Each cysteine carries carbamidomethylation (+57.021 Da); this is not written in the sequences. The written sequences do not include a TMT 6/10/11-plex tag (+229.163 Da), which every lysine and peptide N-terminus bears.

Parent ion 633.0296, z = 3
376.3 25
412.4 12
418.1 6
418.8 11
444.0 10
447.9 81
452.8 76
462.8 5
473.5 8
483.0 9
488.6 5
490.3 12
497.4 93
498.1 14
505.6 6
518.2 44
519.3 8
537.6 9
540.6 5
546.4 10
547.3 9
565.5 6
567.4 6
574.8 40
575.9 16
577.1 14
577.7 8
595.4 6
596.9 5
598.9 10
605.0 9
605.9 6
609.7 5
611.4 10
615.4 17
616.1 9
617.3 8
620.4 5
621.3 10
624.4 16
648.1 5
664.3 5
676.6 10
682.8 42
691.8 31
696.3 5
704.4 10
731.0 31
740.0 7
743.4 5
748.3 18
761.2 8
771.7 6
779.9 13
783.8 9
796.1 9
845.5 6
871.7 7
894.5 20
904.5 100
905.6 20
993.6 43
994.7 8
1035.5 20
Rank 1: TPQGPLAVPMWNK
Conf.: confident, 99%
Mods: only the fixed ones
Molecular formula: C82[13C]8H143N19[15N]2O21S
Matched intensity: 47%
Bond coverage: 6 of 12
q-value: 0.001
Neutral mass: 1896.067 Da
Peak assignments:
376.3: y1+
490.3: y2+
904.5: y5+
452.8: y5++
412.4: b6++
894.5: b7+
447.9: b7++
993.6: b8+
497.4: b8++
611.4: b10++
704.4: b11++
595.4: b4-H2O+
905.6: y5+ M+1
994.7: b8+ M+1

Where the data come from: Species of origin: Homo sapiens. Sample details: fraction: 2. Proteins were digested with trypsin. The measurements used Orbitrap Fusion Lumos as the mass spectrometer and CID for fragmentation. Expect fragment mass errors of up to 0.5 m/z.